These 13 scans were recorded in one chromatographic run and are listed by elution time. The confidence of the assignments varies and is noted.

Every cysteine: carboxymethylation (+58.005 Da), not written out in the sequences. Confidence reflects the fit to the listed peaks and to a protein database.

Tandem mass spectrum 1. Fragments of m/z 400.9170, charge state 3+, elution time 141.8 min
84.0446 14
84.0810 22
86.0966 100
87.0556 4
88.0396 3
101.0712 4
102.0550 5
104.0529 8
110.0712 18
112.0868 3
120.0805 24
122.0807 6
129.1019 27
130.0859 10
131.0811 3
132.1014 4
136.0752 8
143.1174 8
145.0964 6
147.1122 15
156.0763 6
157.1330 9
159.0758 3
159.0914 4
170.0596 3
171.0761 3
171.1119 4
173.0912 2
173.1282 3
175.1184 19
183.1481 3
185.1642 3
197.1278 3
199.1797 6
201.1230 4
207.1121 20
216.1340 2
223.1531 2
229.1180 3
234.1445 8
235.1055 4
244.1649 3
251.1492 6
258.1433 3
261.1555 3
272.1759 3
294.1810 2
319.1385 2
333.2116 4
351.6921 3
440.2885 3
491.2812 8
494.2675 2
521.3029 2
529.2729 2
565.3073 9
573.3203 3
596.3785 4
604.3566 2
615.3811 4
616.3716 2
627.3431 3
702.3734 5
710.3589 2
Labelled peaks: 147.1122 y1; 234.1445 y2; 333.2116 y3; 491.2812 y5; 596.3785 b6; 130.0859 y1-NH3; 216.1340 y2-H2O; 129.1019 a2; 258.1433 internal SAV; 440.2885 internal KPTL; 84.0810 imm(K-NH3); 86.0966 imm(L/I)
Candidate peptides:
1. GVKPTLISAVSK picked at isotope +1 80%

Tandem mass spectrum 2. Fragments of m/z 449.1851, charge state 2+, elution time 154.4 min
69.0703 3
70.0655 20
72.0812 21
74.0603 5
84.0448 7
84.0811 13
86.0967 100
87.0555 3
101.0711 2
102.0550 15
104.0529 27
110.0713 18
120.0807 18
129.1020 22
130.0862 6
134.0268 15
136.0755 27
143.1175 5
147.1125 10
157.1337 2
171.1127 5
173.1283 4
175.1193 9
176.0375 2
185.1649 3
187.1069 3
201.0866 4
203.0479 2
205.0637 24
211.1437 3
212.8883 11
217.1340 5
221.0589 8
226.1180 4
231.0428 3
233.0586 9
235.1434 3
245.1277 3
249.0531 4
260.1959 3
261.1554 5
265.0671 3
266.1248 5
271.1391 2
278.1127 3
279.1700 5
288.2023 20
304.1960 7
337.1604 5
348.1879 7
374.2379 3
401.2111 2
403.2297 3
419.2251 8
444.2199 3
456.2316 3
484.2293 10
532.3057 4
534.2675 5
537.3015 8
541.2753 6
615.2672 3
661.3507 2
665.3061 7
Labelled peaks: 175.1193 y1; 288.2023 y2; 403.2297 y3; 534.2675 y4; 665.3061 y5; 233.0586 b2; 205.0637 a2; 86.0967 imm(L/I); 104.0529 imm(M)
Candidate peptides:
1. ACMMDLR 65%

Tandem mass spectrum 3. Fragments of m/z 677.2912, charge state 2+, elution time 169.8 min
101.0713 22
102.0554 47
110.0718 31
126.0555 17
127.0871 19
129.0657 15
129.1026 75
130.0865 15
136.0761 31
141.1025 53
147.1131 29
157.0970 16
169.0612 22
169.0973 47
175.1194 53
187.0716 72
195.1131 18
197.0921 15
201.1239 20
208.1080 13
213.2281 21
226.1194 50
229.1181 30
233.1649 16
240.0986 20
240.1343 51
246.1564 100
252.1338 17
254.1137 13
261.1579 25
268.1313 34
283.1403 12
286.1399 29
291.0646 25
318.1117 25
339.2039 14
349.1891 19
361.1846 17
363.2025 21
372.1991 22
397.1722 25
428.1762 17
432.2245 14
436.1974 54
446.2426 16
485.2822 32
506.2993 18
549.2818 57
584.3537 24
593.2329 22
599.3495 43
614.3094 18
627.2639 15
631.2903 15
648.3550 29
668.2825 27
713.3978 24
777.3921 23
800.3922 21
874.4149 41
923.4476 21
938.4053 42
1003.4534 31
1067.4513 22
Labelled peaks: 175.1194 y1; 436.1974 y3; 549.2818 y4; 648.3550 y5; 777.3921 y6; 938.4053 y7; 1067.4513 y8; 187.0716 b2; 286.1399 b3; 372.1991 y3-CH4SO; 485.2822 y4-CH4SO; 584.3537 y5-CH4SO; 713.3978 y6-CH4SO; 874.4149 y7-CH4SO; 1003.4534 y8-CH4SO; 169.0612 b2-H2O; 268.1313 b3-H2O; 397.1722 b4-H2O; 102.0554 a1; 668.2825 precursor-NH3^2+
Candidate peptides:
1. EGVECEVINM[Oxidation]R picked at isotope +1 90%
Order taken from the database: E1-G2, N9-M10

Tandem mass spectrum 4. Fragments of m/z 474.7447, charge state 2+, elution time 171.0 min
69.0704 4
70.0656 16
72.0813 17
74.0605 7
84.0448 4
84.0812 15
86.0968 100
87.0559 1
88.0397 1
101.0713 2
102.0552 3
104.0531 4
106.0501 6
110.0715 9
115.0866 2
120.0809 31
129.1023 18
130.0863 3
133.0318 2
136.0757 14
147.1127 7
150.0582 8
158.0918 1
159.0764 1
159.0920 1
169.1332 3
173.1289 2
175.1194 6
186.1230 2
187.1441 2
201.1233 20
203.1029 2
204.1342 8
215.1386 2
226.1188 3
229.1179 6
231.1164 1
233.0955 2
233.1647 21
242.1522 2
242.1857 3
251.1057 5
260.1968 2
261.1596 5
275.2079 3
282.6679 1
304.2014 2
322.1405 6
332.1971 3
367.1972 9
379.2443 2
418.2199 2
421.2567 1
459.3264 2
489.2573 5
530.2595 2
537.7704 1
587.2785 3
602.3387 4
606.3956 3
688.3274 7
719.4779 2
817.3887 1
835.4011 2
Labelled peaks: 147.1127 y1; 204.1342 y2; 367.1972 y3; 530.2595 y4; 587.2785 y5; 688.3274 y6; 835.4011 y7; 261.1596 b2; 129.1023 y1-H2O; 130.0863 y1-NH3; 186.1230 y2-H2O; 817.3887 y7-H2O; 233.1647 a2; 159.0764 internal TG; 322.1405 internal TGY; 74.0605 imm(T); 84.0812 imm(K-NH3); 86.0968 imm(L/I); 120.0809 imm(F); 136.0757 imm(Y)
Candidate peptides:
1. IFTGYYGK 98%
Precursor mass error: -0.4 ppm
Order taken from the database: none

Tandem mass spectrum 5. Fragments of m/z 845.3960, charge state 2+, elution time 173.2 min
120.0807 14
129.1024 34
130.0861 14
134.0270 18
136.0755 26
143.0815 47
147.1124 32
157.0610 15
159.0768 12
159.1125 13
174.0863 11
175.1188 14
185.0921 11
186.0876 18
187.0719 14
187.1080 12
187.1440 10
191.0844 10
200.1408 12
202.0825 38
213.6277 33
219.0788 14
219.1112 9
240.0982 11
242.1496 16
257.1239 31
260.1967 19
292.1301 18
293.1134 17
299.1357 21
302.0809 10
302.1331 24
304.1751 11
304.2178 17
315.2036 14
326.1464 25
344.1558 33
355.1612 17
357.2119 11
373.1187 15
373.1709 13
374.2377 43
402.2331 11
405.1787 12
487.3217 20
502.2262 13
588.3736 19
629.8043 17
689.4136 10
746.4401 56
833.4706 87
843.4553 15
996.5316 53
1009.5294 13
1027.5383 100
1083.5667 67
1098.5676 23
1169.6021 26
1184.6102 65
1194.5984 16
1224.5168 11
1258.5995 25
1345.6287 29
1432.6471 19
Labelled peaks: 147.1124 y1; 260.1967 y2; 374.2377 y3; 487.3217 y4; 588.3736 y5; 689.4136 y6; 746.4401 y7; 833.4706 y8; 996.5316 y9; 1083.5667 y10; 1184.6102 y11; 1345.6287 y12; 1432.6471 y13; 143.0815 b2; 257.1239 b3; 344.1558 b4; 129.1024 y1-H2O; 130.0861 y1-NH3; 357.2119 y3-NH3; 240.0982 b3-NH3; 326.1464 b4-H2O; 159.0768 internal GT; 174.0863 internal NS-CO; 186.0876 internal AN; 202.0825 internal NS; 136.0755 imm(Y)
Candidate peptides:
1. AANSCTSYSGTTLNLK picked at isotope +1 99%
Protein's organism: Callithrix jacchus
Order taken from the database: none

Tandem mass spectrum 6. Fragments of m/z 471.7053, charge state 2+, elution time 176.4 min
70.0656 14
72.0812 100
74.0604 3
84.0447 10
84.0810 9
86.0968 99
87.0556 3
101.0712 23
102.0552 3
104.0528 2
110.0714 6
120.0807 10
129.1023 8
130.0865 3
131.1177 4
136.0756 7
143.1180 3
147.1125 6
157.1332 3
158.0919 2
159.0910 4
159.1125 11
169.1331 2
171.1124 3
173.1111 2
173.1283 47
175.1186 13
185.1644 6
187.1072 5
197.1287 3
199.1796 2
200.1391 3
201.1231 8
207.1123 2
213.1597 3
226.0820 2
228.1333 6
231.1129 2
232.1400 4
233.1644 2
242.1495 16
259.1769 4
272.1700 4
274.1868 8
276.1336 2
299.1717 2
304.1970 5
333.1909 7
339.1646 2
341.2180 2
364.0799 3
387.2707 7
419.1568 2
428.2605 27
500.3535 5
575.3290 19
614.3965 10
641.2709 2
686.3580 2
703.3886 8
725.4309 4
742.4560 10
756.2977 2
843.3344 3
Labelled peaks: 147.1125 y1; 333.1909 y2; 641.2709 y4; 756.2977 y5; 843.3344 y6; 187.1072 b2; 129.1023 y1-H2O; 130.0865 y1-NH3; 159.1125 a2; 364.0799 internal SDC; 72.0812 imm(V); 84.0810 imm(K-NH3); 120.0807 imm(F); 159.0910 imm(W)
Candidate peptides:
1. VSDCFWK 70%

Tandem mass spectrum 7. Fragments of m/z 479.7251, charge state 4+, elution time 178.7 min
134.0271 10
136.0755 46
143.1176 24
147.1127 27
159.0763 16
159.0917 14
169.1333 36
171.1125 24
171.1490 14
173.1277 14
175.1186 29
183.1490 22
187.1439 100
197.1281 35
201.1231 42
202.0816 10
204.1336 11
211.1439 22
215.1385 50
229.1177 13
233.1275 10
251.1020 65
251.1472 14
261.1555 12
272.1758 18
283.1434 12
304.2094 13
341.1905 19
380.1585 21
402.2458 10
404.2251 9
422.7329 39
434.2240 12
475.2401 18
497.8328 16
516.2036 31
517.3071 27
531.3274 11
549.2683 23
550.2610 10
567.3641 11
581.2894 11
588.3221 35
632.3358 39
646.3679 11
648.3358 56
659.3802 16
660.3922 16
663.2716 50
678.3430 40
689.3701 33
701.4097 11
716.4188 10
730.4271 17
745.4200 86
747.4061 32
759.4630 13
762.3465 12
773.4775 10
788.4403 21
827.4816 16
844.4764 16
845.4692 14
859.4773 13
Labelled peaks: 147.1127 y1; 204.1336 y2; 341.1905 y3; 567.3641 y5; 730.4271 y6; 827.4816 y7; 202.0816 b2; 136.0755 imm(Y)
Candidate peptides:
1. SNCQHDFQAPYLLHGK 80%

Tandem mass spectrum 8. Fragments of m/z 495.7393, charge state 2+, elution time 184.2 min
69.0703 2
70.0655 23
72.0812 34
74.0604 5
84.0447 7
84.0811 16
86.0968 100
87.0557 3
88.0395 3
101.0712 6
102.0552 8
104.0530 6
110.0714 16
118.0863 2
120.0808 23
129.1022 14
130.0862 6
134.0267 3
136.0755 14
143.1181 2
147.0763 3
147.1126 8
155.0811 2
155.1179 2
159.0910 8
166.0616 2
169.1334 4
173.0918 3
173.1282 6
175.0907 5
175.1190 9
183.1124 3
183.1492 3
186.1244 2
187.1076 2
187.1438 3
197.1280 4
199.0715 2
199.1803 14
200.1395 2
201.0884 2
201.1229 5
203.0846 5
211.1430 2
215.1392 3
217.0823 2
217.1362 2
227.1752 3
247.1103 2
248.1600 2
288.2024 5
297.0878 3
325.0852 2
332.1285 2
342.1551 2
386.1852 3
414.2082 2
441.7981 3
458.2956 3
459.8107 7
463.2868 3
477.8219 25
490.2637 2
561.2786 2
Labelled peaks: nothing assigned
Candidate peptides: no reliable match

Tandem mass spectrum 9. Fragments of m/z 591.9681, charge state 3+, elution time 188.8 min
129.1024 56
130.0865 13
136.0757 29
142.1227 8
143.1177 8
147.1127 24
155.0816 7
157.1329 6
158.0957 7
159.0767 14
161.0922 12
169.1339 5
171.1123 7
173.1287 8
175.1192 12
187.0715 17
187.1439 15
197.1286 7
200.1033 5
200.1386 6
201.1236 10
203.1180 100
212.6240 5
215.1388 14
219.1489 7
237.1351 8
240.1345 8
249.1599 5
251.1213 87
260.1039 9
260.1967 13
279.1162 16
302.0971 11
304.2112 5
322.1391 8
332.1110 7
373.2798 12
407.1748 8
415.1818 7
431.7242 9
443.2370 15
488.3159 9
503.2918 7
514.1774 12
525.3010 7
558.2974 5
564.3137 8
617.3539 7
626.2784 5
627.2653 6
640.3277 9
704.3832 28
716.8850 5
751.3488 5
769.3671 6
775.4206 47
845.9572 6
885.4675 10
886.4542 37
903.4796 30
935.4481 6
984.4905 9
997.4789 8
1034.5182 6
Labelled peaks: 147.1127 y1; 525.3010 y4; 640.3277 y5; 769.3671 y6; 997.4789 y8; 215.1388 b2; 129.1024 y1-H2O; 130.0865 y1-NH3; 197.1286 b2-H2O; 187.1439 a2; 136.0757 imm(Y)
Candidate peptides:
1. ITSAYLQDIEN[Deamidated]SYKK 90%
Precursor mass error: -0.4 ppm
Protein's organism: Callithrix jacchus
Order taken from the database: I1-T2, S3-Q7, D8-I9, S12-K14

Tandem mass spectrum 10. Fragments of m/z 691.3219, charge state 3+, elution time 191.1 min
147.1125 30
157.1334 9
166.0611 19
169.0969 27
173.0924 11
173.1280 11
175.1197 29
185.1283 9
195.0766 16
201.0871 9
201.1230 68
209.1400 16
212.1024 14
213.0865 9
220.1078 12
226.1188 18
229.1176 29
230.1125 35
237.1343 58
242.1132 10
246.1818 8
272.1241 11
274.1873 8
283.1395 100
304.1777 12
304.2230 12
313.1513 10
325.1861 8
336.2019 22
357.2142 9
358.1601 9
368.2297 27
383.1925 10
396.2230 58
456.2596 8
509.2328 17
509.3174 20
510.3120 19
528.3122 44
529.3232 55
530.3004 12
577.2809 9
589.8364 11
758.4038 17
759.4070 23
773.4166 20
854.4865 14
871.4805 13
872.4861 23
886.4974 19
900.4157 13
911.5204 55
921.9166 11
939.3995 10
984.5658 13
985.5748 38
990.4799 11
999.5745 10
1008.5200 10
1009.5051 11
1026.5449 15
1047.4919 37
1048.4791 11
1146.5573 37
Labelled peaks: 147.1125 y1; 577.2809 y5; 921.9166 y17^2+; 230.1125 b2; 939.3995 b9; 212.1024 b2-H2O; 213.0865 b2-NH3; 313.1513 b3-H2O
Candidate peptides:
1. TQTAIASEDMPNTLTEAEK and a sodium ion in place of a proton (+21.982 Da), position not fixed by the fragments 35%

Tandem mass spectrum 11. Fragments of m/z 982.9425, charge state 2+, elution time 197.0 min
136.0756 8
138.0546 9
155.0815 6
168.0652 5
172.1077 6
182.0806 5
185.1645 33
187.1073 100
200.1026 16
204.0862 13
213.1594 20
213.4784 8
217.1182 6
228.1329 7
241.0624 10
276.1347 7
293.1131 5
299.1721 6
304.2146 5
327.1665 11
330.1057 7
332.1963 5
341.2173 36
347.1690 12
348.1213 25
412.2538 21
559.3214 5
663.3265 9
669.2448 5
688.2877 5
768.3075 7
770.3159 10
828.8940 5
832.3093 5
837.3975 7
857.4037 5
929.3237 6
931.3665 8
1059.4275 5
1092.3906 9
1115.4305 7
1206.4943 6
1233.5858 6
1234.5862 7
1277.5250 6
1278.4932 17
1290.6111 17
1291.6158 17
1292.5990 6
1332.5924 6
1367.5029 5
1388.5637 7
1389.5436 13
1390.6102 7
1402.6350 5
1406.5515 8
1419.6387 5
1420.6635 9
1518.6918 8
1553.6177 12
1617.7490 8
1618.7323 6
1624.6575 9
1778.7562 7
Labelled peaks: 187.1073 y2; 348.1213 y3; 770.3159 y7; 1115.4305 y10; 1278.4932 y11; 1406.5515 y12; 1553.6177 y13; 1624.6575 y14; 213.1594 b2; 341.2173 b3; 412.2538 b4; 559.3214 b5; 1518.6918 b13; 1617.7490 b14; 1778.7562 b15; 768.3075 y13-H2O^2+; 185.1645 a2; 172.1077 internal QA-CO; 200.1026 internal QA; 228.1329 internal VQ; 276.1347 internal FQ; 299.1721 internal VQA; 347.1690 internal QAF; 136.0756 imm(Y)
Candidate peptides:
1. LVQAFQYTDEHGEVCPA 99%
Precursor mass error: +4.2 ppm
Order taken from the database: L1-V2, T8-E10, H11-E13, P16-A17

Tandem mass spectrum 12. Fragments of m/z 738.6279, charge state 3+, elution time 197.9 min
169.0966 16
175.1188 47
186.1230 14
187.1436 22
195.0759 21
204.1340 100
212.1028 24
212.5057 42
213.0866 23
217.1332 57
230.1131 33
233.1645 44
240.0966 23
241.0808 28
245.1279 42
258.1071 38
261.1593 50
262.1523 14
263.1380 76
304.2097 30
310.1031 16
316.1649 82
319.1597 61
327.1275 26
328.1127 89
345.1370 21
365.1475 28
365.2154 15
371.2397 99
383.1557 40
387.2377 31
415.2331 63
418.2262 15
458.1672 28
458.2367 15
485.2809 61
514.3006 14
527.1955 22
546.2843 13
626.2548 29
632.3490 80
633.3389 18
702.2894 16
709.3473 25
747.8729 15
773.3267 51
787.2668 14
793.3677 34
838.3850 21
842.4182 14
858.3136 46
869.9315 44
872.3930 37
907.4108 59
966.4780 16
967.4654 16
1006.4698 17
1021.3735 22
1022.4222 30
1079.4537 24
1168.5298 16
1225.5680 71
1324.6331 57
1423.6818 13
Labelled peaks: 175.1188 y1; 371.2397 y3; 186.1230 y3^2+; 485.2809 y4; 632.3490 y5; 793.3677 y6; 907.4108 y7; 1022.4222 y8; 1079.4537 y9; 527.1955 b4; 626.2548 b5; 787.2668 b6; 858.3136 b7; 1021.3735 b8; 458.2367 internal FNPV
Candidate peptides:
1. LDCHVCAYNGDNCFNPVR 99%
Precursor mass error: +0.3 ppm
Protein's organism: Callithrix jacchus
Order taken from the database: L1-H4, P16-V17

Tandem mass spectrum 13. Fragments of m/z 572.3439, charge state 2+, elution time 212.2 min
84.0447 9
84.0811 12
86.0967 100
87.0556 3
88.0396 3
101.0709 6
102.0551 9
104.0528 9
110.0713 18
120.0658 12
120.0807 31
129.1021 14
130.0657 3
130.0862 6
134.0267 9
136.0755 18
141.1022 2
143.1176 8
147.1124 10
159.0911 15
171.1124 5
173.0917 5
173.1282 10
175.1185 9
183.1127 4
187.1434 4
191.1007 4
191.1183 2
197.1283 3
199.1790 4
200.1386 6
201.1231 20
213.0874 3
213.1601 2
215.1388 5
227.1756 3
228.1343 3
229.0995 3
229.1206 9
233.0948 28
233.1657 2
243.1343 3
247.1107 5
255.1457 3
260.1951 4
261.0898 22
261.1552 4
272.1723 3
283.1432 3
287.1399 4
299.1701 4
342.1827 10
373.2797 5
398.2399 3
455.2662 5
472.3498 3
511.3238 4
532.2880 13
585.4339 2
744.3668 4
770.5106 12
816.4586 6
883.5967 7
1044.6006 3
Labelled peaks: 147.1124 y1; 260.1951 y2; 373.2797 y3; 472.3498 y4; 585.4339 y5; 770.5106 y7; 883.5967 y8; 1044.6006 y9; 261.0898 b2; 129.1021 y1-H2O; 130.0862 y1-NH3; 233.0948 a2; 299.1701 internal IGQ; 398.2399 internal GQIV; 84.0447 imm(Q-NH3); 84.0811 imm(K-NH3); 86.0967 imm(L/I); 101.0709 imm(Q)
Candidate peptides:
1. VCIGQIVLLK 99%
Precursor mass error: -0.1 ppm
Order taken from the database: G4-Q5

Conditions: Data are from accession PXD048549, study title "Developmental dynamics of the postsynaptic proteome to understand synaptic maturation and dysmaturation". Species in the dataset: Callithrix jacchus and Mus musculus. The sample: health: normal; time: adult; extract: postsynaptic density fraction. Proteolysis: trypsin. The spectra come from Q Exactive HF-X, and fragmentation was by HCD.